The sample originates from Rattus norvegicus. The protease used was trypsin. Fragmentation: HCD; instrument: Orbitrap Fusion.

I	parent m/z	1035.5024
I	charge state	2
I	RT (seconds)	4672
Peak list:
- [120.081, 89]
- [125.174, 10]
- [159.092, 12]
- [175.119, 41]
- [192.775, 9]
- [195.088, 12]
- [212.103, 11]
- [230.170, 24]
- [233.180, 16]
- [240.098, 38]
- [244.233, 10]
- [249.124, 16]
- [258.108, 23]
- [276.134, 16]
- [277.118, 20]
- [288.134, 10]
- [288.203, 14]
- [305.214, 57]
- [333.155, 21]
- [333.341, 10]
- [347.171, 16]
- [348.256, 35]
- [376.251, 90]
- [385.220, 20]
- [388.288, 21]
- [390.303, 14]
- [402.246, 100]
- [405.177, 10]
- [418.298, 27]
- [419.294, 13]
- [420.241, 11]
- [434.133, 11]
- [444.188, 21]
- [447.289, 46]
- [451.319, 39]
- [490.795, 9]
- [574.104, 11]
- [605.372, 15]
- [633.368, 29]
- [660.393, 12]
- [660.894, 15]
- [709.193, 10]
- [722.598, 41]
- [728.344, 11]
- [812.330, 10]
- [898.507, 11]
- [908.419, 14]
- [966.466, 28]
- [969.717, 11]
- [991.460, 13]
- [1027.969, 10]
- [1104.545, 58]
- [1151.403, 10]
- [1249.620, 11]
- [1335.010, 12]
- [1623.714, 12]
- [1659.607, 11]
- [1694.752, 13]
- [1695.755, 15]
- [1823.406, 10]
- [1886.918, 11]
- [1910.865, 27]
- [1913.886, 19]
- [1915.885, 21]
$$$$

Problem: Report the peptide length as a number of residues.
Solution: A total of 15 residues.

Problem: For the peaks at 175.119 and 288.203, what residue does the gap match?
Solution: Peak-to-peak difference 113.084; matches leucine or isoleucine (L/I), residue mass 113.084.

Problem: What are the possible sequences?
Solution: [+304.2071]-AAWMSDISQC[+57.0215]VDNIR, 0.99

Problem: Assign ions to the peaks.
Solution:
402.246 y3
376.251 b1
1104.545 y9
305.214 whole tag
447.289 b2
175.119 y1
348.256 a1
633.368 b3
966.466 b6
385.220 y3-17
1695.755 y14 13C
605.372 a3
288.203 y2
1694.752 y14
419.294 a2
991.460 y8
1623.714 y13
159.092 imm(W)

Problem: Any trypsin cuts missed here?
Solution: No, none.

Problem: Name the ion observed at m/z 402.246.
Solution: For m/z 402.246, the assignment is y3: the last 3 residues (NIR), charge 1+.